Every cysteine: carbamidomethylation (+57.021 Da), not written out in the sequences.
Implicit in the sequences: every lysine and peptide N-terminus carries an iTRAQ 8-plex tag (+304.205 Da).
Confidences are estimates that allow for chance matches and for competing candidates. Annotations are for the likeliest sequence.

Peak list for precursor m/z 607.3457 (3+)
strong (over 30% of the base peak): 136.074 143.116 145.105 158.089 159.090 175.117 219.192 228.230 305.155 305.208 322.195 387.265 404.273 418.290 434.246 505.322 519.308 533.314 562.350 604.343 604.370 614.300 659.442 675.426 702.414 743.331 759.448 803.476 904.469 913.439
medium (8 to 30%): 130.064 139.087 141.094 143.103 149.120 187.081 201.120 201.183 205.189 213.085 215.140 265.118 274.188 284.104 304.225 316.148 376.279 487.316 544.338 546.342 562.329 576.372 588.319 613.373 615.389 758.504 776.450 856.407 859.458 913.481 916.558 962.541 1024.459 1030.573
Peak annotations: 175.117 [y1 +R]; 274.188 [y2 +V]; 387.265 [y3 +L]; 615.389 [y5 +ID]; 702.414 [y6 +S]; 803.476 [y7 +T]; 916.558 [y8 +L]; 1030.573 [y9 +N]; 533.314 [b2 +EV]; 604.370 [b3 +A]; 904.469 [b5 +WN]; 505.322 [a2]; 576.372 [a3]; 316.148 [int. SID]; 159.090 [imm(W)]
Peptide call: EVAWNLTSIDLVR
Match probability: 0.99
Explained intensity: 28%; Bond coverage: 10 of 12; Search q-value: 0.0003; Source protein: Acyl-coenzyme A oxidase (ACOX1, A0ABI8AGI4); Protein positions: 445-457; Organism: Felis catus

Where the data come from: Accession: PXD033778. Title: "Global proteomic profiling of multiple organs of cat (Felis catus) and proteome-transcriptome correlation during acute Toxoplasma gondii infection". The sample analysed here came from Felis catus. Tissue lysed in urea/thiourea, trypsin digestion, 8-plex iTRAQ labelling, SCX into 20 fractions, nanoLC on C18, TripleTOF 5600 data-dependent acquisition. Sample details: time: 7 days post-infection. The enzyme used for digestion was trypsin. Note that the instrument was TripleTOF 5600.